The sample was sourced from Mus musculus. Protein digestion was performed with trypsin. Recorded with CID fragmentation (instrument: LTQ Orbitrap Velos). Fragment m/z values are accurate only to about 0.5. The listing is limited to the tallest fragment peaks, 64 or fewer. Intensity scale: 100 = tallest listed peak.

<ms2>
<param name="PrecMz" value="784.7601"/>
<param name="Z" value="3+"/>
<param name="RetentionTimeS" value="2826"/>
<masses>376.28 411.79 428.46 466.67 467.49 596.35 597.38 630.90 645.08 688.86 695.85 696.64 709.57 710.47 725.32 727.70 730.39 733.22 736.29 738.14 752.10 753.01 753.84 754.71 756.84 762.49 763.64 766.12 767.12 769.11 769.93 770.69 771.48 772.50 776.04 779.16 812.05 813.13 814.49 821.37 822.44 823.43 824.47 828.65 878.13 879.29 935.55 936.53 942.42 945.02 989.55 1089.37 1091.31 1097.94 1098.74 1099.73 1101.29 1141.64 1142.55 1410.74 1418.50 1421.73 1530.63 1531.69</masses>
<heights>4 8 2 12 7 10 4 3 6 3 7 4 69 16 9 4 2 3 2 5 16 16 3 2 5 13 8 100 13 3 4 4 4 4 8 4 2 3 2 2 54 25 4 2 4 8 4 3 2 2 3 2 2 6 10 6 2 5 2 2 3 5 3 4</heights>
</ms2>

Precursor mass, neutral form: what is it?
2351.258 Da, where the mass equals 3 times (m/z − 1.00728).

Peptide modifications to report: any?
Yes, it carries a TMT 6/10/11-plex tag on the N-terminus, a TMT 6/10/11-plex tag on K2, N-ethylmaleimide on C5 and a TMT 6/10/11-plex tag on K13.

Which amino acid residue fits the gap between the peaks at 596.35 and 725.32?
Measured gap 128.97 versus residue mass 129.04: a match to glutamate (E).

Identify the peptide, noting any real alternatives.
[+229.1629]-VK[+229.1629]MDC[+125.0477]QEIPEGYK[+229.1629], 99%

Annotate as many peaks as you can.
y1 at 376.28 | y5++ at 411.79 | b4++ at 466.67 | y3 at 596.35 | y3 iso1 at 597.38 | b6++ at 645.08 | b7++ at 709.57 | y4 at 725.32 | b8++ at 766.12 | b9++ at 814.49 | y5 at 822.44 | y5 iso1 at 823.43 | y6 at 935.55 | y6 iso1 at 936.53